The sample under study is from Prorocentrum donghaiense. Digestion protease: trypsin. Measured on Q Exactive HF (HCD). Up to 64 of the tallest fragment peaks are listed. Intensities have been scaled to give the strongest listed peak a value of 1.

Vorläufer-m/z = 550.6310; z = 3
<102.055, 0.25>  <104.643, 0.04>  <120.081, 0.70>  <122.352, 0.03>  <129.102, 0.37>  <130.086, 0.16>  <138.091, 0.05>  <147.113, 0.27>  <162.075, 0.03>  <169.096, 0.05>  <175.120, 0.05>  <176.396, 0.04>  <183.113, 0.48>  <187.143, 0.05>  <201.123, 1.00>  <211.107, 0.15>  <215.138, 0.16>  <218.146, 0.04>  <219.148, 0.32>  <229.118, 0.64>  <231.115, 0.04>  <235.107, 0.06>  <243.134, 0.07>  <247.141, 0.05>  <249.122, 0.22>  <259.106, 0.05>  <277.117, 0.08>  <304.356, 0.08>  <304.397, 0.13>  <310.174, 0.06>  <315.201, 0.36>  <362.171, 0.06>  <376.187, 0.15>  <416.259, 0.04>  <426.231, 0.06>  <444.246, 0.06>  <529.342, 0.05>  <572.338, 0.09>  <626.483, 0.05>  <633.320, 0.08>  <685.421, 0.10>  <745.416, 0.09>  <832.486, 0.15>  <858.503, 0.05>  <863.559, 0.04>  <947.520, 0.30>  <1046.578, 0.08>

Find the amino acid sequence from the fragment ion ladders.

The precursor's neutral mass is 1648.871 Da, given m/z 550.6310 and charge 3+.

y series read C-terminus first; origin at water plus a proton (19.018):
y1 147.113: +128.095 = K
y2 218.146: +71.033 = A
y3 315.201: +97.055 = P
y4 444.246: +129.045 = E
y5 572.338: +128.092 = K
y6 685.421: +113.083 = L/I
y7 832.486: +147.065 = F
y8 947.520: +115.034 = D
y9 1046.578: +99.058 = V
From the last y ion to the whole peptide (MH+): 603.30 = an unassigned stretch

What the steps support is <603.30>VDFLKEPAK; they leave the rest open. Mass does not tell L from I, so L stands for either.

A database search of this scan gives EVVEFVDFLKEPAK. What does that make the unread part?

603.30: EVVEF, 603.290 by calculation
Peptide mass: 1648.871 Da (calculated).

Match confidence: 99%
Explained peaks: 102.055 a1, 120.081 imm(F), 129.102 y1-H2O, 130.086 y1-NH3, 147.113 y1, 169.096 int. PA, 201.123 a2, 211.107 b2-H2O, 218.146 y2, 219.148 int. FV-CO, 229.118 b2, 247.141 int. FV, 249.122 int. EF-CO, 259.106 int. EF-H2O, 277.117 int. EF, 310.174 b3-H2O, 315.201 y3, 362.171 int. FVD, 376.187 int. VEF, 426.231 y4-H2O, 444.246 y4, 572.338 y5, 685.421 y6, 832.486 y7, 947.520 y8, 1046.578 y9